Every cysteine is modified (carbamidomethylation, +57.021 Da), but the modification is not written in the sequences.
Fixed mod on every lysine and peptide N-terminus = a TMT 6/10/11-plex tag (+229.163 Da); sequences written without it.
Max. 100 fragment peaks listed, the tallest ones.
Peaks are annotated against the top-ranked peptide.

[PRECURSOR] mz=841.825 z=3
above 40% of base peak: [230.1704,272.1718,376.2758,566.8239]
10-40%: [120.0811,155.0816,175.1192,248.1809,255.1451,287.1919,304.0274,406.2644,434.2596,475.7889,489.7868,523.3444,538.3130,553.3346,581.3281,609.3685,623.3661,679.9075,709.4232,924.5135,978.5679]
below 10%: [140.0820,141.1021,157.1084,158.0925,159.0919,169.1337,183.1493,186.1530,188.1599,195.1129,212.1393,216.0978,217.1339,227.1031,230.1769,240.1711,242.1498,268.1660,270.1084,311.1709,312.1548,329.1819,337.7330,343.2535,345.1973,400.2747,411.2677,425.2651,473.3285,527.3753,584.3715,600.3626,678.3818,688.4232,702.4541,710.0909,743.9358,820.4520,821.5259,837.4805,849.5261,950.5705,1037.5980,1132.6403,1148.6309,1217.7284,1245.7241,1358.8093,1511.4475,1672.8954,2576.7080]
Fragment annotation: 120.0811 immonium F; 159.0919 immonium W; 230.1704 cleaved tag; 268.1660 PGI internal; 311.1709 QLS-H2O internal; 329.1819 QLS internal; 345.1973 b1; 376.2758 y1; 425.2651 b3 2+; 489.7868 b4 2+; 523.3444 y2; 538.3130 b5 2+; 566.8239 b6 2+; 623.3661 b7 2+; 679.9075 b8 2+; 702.4541 b2; 709.4232 y3; 743.9358 b9 2+; 820.4520 y4-NH3; 821.5259 a3; 837.4805 y4; 849.5261 b3; 924.5135 y5; 950.5705 a4; 978.5679 b4; 1037.5980 y6; 1132.6403 b6; 1148.6309 y7-NH3; 1217.7284 a7; 1245.7241 b7; 1358.8093 b8
Top hit: DKFEPGILQLSQWFK, high, 99%
Explained intensity: 51% | Protein: Prostaglandin reductase 2 (Ptgr2, Q8VDQ1) | Residues: 294-308 | Species: Mus musculus | Precursor neutral mass: 2522.453 Da | Order not fixed by the main ion series: none

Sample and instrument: The sample was prepared from Mus musculus. The sample: material: liver. Cleavage enzyme: trypsin. Run on Q Exactive HF.